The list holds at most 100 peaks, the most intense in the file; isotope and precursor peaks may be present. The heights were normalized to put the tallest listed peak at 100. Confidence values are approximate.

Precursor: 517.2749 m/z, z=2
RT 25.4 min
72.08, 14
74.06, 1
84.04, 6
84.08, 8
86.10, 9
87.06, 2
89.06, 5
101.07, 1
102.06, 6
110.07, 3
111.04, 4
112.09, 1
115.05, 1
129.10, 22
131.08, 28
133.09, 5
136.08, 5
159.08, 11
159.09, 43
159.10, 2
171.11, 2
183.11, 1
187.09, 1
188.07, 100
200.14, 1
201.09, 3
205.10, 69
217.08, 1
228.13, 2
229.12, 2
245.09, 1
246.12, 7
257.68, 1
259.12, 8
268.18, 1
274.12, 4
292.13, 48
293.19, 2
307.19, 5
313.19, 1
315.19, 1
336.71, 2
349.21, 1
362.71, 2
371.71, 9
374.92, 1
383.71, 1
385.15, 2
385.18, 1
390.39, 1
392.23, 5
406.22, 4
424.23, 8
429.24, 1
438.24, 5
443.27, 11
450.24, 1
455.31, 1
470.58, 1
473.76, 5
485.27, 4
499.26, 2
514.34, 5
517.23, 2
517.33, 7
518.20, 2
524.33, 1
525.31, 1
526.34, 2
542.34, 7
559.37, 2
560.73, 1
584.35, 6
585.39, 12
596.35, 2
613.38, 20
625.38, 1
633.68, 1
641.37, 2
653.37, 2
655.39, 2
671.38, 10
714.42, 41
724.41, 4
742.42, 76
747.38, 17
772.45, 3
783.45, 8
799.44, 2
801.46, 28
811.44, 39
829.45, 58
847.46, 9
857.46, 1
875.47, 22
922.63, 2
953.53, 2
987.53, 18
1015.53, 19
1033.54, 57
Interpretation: SAKRVAESW
Estimated confidence: 99%
Other contenders: none
Mass error: +0.0 ppm
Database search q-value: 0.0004
From protein: Zinc finger SWIM domain-containing protein 4 (ZSWIM4, Q9H7M6)
Residues: 39-47
Organism: Homo sapiens
Precursor neutral mass: 1032.535 Da
Peaks accounted for:
205.10,y1
292.13,y2
747.38,y6
875.47,y7
438.24,y7^2+
473.76,y8^2+
159.08,b2
443.27,b4
542.34,b5
613.38,b6
307.19,b6^2+
742.42,b7
371.71,b7^2+
829.45,b8
187.09,y1-H2O
274.12,y2-H2O
857.46,y7-H2O
429.24,y7-H2O^2+
524.33,b5-H2O
525.31,b5-NH3
596.35,b6-NH3
724.41,b7-H2O
362.71,b7-H2O^2+
811.44,b8-H2O
406.22,b8-H2O^2+
131.08,a2
514.34,a5
585.39,a6
714.42,a7
801.46,a8
1033.54,p
171.11,internal VA
200.14,internal AK
201.09,internal AE
217.08,internal ES
455.31,internal AKRV
72.08,imm. V
84.04,imm. E-H2O
84.08,imm. K-NH3
102.06,imm. E
112.09,imm. R-NH3
159.09,imm. W

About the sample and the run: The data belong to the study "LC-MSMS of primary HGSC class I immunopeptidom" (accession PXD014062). Derived from Homo sapiens. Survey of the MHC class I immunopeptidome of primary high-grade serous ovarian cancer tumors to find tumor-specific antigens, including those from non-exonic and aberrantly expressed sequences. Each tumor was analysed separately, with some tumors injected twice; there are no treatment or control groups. Recorded for this sample: material: ovarian tumor tissue; clinical group: high-grade serous ovarian carcinoma; extract: MHC class I immunoprecipitated peptides (W6/32). Take into account that no protease digestion was applied to these peptides. The instrument was Q Exactive HF.